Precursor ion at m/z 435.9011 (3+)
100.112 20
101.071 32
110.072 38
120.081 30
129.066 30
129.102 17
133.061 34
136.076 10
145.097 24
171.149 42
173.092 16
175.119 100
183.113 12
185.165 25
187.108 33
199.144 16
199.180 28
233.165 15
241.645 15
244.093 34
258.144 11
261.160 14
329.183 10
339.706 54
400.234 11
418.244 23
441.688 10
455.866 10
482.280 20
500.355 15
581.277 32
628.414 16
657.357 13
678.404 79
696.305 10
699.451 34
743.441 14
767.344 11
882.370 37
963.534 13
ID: GADVDGIPVHAVR [0.99]
Formula: C56H92N18O18
Theoretical neutral mass: 1304.6837 Da
Mass error: -1.7 ppm
Matched intensity: 41%
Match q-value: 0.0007
Organism: Mycobacterium tuberculosis
Neutral mass: 1304.681 Da
Order not fixed by the main ion series: G1-A2, D5-I7, P8-V9, H10-V12
Peak identities: a(2) 101.071 | immonium H 110.072 | b(2) 129.066 | y(1) 175.119 | y(4)++ 241.645 | b(3) 244.093 | y(6)++ 339.706 | y(4) 482.280 | y(6) 678.404 | y(9) 963.534

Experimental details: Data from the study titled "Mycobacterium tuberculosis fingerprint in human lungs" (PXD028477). Species listed for the study: Homo sapiens and Mycobacterium tuberculosis H37Rv. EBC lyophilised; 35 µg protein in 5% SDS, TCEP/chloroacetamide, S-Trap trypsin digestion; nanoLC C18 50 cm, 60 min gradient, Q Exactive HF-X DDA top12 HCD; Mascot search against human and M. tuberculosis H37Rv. Experimental condition: material: exhaled breath condensate; extract: total protein, trypsin digest. Proteolysis: trypsin. Acquisition instrument: Q Exactive HF-X.